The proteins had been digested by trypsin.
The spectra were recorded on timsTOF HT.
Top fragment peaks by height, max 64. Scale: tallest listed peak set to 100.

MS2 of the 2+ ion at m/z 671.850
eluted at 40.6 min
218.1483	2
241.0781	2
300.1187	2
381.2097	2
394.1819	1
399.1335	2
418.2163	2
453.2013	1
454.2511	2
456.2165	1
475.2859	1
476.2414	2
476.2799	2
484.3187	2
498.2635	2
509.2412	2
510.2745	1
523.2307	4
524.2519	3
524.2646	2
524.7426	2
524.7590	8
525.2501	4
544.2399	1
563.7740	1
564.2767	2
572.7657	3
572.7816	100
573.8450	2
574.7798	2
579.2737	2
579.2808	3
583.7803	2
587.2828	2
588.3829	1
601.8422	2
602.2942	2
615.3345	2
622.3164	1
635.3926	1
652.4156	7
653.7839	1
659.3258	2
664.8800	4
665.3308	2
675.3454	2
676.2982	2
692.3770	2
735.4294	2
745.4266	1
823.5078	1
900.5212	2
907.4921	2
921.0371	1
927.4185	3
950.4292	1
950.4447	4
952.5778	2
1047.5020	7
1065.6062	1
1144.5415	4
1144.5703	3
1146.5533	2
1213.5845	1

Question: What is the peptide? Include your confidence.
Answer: VVPPEELMETAK
Certainty: almost certain, 99%

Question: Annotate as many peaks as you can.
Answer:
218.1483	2 [y2]
241.0781	2 [?]
300.1187	2 [?]
381.2097	2 [?]
394.1819	1 [?]
399.1335	2 [?]
418.2163	2 [?]
453.2013	1 [internal-PPEE]
454.2511	2 [?]
456.2165	1 [?]
475.2859	1 [?]
476.2414	2 [?]
476.2799	2 [?]
484.3187	2 [?]
498.2635	2 [?]
509.2412	2 [?]
510.2745	1 [?]
523.2307	4 [?]
524.2519	3 [y9^2]
524.2646	2 [?]
524.7426	2 [?]
524.7590	8 [?]
525.2501	4 [?]
544.2399	1 [?]
563.7740	1 [y10-18^2]
564.2767	2 [y10-17^2]
572.7657	3 [?]
572.7816	100 [y10^2]
573.8450	2 [?]
574.7798	2 [?]
579.2737	2 [?]
579.2808	3 [y5]
583.7803	2 [?]
587.2828	2 [?]
588.3829	1 [?]
601.8422	2 [?]
602.2942	2 [?]
615.3345	2 [?]
622.3164	1 [y11^2]
635.3926	1 [?]
652.4156	7 [?]
653.7839	1 [?]
659.3258	2 [?]
664.8800	4 [?]
665.3308	2 [?]
675.3454	2 [y6-17]
676.2982	2 [?]
692.3770	2 [y6]
735.4294	2 [?]
745.4266	1 [?]
823.5078	1 [?]
900.5212	2 [?]
907.4921	2 [?]
921.0371	1 [?]
927.4185	3 [?]
950.4292	1 [?]
950.4447	4 [y8]
952.5778	2 [?]
1047.5020	7 [y9]
1065.6062	1 [?]
1144.5415	4 [y10]
1144.5703	3 [?]
1146.5533	2 [?]
1213.5845	1 [?]

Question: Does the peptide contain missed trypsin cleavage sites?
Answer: There are none.

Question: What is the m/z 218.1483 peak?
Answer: What appears at m/z 218.1483 is y2, namely the last 2 residues (AK), charge 1+.

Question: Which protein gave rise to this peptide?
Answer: 3-hydroxypropionyl-coenzyme A dehydratase (NEF87_002967, A0ABY6HT37), residues 181 to 192.

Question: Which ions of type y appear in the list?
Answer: y2, y5, y6, y8, y9, y10 and y11.